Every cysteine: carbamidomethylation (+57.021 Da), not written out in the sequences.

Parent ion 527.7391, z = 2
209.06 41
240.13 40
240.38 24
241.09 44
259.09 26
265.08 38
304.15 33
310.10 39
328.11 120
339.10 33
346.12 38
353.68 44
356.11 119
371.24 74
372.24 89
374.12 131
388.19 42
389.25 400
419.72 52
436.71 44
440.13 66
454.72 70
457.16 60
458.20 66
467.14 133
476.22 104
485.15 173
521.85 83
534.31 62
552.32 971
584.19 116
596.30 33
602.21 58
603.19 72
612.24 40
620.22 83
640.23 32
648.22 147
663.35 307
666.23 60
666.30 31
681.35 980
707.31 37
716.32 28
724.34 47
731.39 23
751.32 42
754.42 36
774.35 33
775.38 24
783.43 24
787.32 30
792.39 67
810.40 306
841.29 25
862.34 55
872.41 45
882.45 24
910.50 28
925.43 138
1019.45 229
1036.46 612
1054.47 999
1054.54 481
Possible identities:
#1 EDEEYK(+86.04)R (prob. 90%)
Elemental formula: C44H67N11O19 | Calculated mass: 1053.4615 Da | Bonds covered: 5 of 6 | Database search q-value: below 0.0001 | Protein: Acetyl-CoA acetyltransferase, mitochondrial (Acat1, Q8QZT1) | Residues: 249-255 | Residues whose order the peaks leave open: K6-R7
Peak annotations:
346.12	a(3)
356.11	b(3)-H2O
371.24	y(2)-H2O
374.12	b(3)
389.25	y(2)
485.15	b(4)-H2O
534.31	y(3)-H2O
552.32	y(3)
648.22	b(5)-H2O
663.35	y(4)-H2O
666.23	b(5)
681.35	y(4)
792.39	y(5)-H2O
810.40	y(5)
862.34	b(6)-H2O
925.43	y(6)
1054.47	prec

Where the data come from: The sample was sourced from Mus musculus. Sample conditions: material: kidney. Proteins were subjected to digestion with trypsin. The spectra were recorded on timsTOF Pro. Fragment m/z values are singly charged equivalents where a charge could be assigned, and as recorded otherwise.